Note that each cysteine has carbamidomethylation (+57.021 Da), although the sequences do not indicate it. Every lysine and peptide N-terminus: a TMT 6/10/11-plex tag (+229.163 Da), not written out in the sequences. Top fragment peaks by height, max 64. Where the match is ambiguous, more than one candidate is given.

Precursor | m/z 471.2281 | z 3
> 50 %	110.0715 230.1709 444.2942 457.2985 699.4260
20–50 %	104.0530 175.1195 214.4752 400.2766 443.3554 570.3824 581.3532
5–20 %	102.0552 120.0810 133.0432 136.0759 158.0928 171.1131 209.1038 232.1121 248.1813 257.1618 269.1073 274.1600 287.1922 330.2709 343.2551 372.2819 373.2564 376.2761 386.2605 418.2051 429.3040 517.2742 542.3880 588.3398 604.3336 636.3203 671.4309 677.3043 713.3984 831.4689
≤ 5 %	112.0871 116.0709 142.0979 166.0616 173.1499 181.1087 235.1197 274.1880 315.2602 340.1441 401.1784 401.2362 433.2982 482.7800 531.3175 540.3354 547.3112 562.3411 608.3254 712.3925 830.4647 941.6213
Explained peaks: 175.1195 y1 +R | 418.2051 y3 +NE | 517.2742 y4 +V | 677.3043 y5 +C | 287.1922 b1 +G | 400.2766 b2 +L | 531.3175 b3 +M | 588.3398 b4 +G | 158.0928 y1-NH3 | 401.1784 y3-NH3 | 372.2819 a2 | 102.0552 imm. E | 104.0530 imm. M | 112.0871 imm. R-NH3 | 133.0432 imm. C(cam) | 230.1709 intact tag
Top candidate: GLMGM[+15.9949]CVNER (moderate); GLM[+15.9949]GMCVNER (very low)
The doubt is over which residue is modified.
Protein match: Peptidyl-prolyl cis-trans isomerase FKBP10 (FKBP10, Q96AY3) | Protein's organism: Homo sapiens | Measured neutral mass: 1410.662 Da

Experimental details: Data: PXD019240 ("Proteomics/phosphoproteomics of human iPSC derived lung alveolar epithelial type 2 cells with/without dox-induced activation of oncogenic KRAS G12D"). Sample species: Homo sapiens. Sample conditions: strain: iPSC line with NKX2-1 GFP and SFTPC tdTomato reporters; material: iPSC-derived alveolar epithelial type 2 cells; genotype: doxycycline-inducible KRAS G12D in AAVS1; extract: whole proteome; tmt mix: doxycycline vs vehicle. Proteins were cut into peptides with trypsin. Acquired on Q Exactive HF-X. These are deconvoluted peaks, so an ion of higher charge, the precursor included, can appear at its 1+ m/z.